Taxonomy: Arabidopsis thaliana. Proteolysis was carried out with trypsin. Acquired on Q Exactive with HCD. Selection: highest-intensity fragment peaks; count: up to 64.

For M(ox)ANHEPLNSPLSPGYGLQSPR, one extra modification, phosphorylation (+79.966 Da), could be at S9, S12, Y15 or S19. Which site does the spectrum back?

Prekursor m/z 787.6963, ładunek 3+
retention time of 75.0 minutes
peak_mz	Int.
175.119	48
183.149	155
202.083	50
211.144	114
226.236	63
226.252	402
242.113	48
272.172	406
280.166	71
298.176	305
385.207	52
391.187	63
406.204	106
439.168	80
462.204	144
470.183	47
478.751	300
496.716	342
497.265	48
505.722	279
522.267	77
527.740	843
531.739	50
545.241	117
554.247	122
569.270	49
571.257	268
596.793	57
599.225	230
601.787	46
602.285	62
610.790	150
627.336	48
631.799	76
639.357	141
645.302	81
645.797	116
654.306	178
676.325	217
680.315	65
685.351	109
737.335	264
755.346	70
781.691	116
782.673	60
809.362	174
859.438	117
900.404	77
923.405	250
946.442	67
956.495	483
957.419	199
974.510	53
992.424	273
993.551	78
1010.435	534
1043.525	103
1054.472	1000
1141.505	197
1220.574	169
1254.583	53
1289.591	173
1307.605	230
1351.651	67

site: S19 | peptide: M(ox)ANHEPLNSPLSPGYGLQS(ph)PR. Compatible with y_3 at 439.168, y_5 at 680.315 and y_6 at 737.335: S19. Not compatible: Y15. Judged by y_9^2+ at 527.740, y_6 at 737.335 and y_9 at 1054.472, the fit is to S19 and not to S12. The evidence from y_9^2+ at 527.740, b_9 at 1010.435 and y_9 at 1054.472 fits S19 and not S9.

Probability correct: 0.98
Peak assignments:
m/z 175.119: y_1
m/z 272.172: y_2
m/z 439.168: y_3
m/z 680.315: y_5
m/z 737.335: y_6
m/z 900.404: y_7
m/z 957.419: y_8
m/z 1054.472: y_9
m/z 527.740: y_9^2+
m/z 1141.505: y_10
m/z 571.257: y_10^2+
m/z 1254.583: y_11
m/z 1351.651: y_12
m/z 676.325: y_12^2+
m/z 470.183: b_4
m/z 599.225: b_5
m/z 809.362: b_7
m/z 923.405: b_8
m/z 462.204: b_8^2+
m/z 1010.435: b_9
m/z 505.722: b_9^2+
m/z 554.247: b_10^2+
m/z 1220.574: b_11
m/z 610.790: b_11^2+
m/z 1307.605: b_12
m/z 654.306: b_12^2+
m/z 639.357: y_6-98
m/z 859.438: y_8-98
m/z 956.495: y_9-98
m/z 478.751: y_9-98^2+
m/z 1043.525: y_10-98
m/z 522.267: y_10-98^2+
m/z 627.336: y_12-98^2+
m/z 946.442: b_9-64
m/z 992.424: b_9-18
m/z 496.716: b_9-18^2+
m/z 545.241: b_10-18^2+
m/z 601.787: b_11-18^2+
m/z 1289.591: b_12-18
m/z 645.302: b_12-18^2+
m/z 645.797: b_12-17^2+
m/z 781.691: prec-18^3+
m/z 183.149: internal PL-28
m/z 202.083: internal NS
m/z 211.144: internal PL
m/z 242.113: internal SPG
m/z 280.166: internal SPL-18
m/z 298.176: internal SPL
m/z 385.207: internal SPLS
m/z 602.285: b_11-18^2+ M+1